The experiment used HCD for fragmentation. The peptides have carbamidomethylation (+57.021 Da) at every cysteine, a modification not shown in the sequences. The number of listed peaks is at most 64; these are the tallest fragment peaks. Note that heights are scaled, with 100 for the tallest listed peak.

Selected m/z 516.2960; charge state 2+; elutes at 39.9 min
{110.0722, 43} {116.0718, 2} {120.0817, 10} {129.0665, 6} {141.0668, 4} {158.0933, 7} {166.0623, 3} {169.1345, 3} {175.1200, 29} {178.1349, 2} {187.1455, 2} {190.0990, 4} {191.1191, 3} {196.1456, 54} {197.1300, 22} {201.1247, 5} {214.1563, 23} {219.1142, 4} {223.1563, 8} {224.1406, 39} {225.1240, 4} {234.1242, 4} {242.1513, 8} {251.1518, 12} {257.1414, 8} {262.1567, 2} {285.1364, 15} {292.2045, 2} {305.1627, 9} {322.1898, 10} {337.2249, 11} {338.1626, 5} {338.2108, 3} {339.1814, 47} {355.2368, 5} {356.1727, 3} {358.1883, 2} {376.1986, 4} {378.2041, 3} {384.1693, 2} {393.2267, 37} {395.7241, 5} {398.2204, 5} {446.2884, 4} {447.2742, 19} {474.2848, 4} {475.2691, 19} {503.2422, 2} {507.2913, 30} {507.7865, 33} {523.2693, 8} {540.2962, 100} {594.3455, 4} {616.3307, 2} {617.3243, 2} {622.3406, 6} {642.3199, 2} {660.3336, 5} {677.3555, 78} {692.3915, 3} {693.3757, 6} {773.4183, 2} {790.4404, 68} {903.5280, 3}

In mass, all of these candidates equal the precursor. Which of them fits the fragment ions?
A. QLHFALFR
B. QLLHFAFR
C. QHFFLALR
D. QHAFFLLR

Answer: B
b and y ions matched to peaks: 6 for A, 11 for B, 2 for C and 2 for D.

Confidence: almost certain, 99%
Assigned peaks:
y_4+	540.30
y_5+	677.36
y_6+	790.44
y_5++	339.18
immonium H	110.07
b_2-H2O+	224.14
y_3+	393.23
p-NH3++	507.79
p-H2O++	507.29
y_1+	175.12
a_2+	214.16
b_4-NH3+	475.27
int HF	285.14
int LH	251.15
b_3-H2O+	337.22
immonium F	120.08
y_2+	322.19
y_2-NH3+	305.16
y_4-NH3+	523.27
int LH-CO	223.16
b_2+	242.15
int HF-CO	257.14
y_1-NH3+	158.09
b_5-NH3+	622.34
b_6-NH3+	693.38
int LHF	398.22
b_3+	355.24
y_6++	395.72
y_5-NH3+	660.33
int FA	219.11
b_2-NH3+	225.12
b_4-H2O+	474.28
y_3-NH3+	376.20
b_6-H2O+	692.39
int HFA	356.17
y_7+	903.53
int FA-CO	191.12
b_3-NH3+	338.21
y_6-NH3+	773.42
int HFAF	503.24